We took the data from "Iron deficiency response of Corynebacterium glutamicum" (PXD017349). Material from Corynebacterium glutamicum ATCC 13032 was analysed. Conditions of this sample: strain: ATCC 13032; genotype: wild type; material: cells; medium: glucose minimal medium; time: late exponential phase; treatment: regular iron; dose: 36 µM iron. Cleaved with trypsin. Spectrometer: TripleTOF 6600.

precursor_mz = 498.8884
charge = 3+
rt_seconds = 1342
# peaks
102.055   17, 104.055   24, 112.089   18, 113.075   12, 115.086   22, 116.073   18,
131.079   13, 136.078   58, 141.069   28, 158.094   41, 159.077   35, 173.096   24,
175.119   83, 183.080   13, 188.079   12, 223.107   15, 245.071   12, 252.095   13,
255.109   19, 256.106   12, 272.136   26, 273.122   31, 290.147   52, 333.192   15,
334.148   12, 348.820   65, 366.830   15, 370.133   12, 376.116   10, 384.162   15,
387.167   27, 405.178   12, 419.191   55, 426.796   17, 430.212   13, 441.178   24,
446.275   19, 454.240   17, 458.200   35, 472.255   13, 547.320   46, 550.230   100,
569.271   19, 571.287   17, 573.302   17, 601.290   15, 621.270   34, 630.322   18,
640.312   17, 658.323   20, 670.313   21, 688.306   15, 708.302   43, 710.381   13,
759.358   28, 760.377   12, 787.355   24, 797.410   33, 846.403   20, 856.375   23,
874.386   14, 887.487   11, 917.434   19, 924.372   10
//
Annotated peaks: 550.230 y4; 175.119 y1; 419.191 y3; 290.147 y2; 708.302 y6; 158.094 y1-NH3; 159.077 a2; 458.200 b4; 621.270 y5; 273.122 y2-NH3; 387.167 internal DDR; 272.136 y2-H2O; 441.178 b4-NH3; 787.355 b7; 104.055 immonium M; 856.375 b8-H2O; 658.323 b6; 846.403 a8; 630.322 a6; 112.089 immonium R-NH3; 571.287 b5; 102.055 immonium E; 640.312 b6-H2O; 874.386 b8; 472.255 internal DRLS; 924.372 y8; 376.116 internal MED
Peptide candidates:
1. ADDRLSESAMEDR 99%
Formula: C57H95N19O26S
Theoretical neutral mass: 1493.6416 Da
Precursor mass error: +1.2 ppm
Bond coverage: 9 of 12
Protein: Sulfate adenylyltransferase subunit 2 (Cgl2815, Q8NLX1)
Protein's organism: Corynebacterium glutamicum
Likely also present: EASYTLGTR, charge 2, m/z 499.25; its peaks: 333.192 y3; 446.275 y4; 547.320 y5; 710.381 y6